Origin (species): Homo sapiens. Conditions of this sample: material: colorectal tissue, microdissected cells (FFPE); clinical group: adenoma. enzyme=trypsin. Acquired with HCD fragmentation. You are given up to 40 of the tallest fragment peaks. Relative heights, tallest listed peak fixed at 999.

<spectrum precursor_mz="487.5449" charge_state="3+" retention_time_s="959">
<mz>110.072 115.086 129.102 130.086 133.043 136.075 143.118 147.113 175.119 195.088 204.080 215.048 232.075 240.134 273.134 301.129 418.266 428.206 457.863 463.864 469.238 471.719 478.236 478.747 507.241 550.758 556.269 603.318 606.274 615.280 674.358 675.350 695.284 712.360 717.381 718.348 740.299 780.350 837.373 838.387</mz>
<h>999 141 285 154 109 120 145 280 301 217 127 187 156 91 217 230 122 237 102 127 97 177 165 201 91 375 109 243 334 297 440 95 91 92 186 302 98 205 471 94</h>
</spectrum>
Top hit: AC[Carbamidomethyl]ESASHDNQSVR
Certainty: 0.99
Other contenders: n/a
Modifications: carbamidomethylation on C2
Monoisotopic mass: 1459.6110 Da
Precursor mass error: +1.3 ppm
Explained intensity: 47%
Bond coverage: 9 of 12
Protein: tRNA methyltransferase 10 homolog A (TRMT10A, Q8TBZ6)
Protein positions: 284-296
Ion assignments: [(175.119, "y1"), (603.318, "y5"), (718.348, "y6"), (428.206, "y7^2+"), (471.719, "y8^2+"), (507.241, "y9^2+"), (550.758, "y10^2+"), (615.280, "y11^2+"), (463.864, "y12^3+"), (232.075, "b2"), (838.387, "y7-NH3"), (606.274, "y11-H2O^2+"), (204.080, "a2"), (110.072, "imm(H)"), (133.043, "imm(C(cam))")]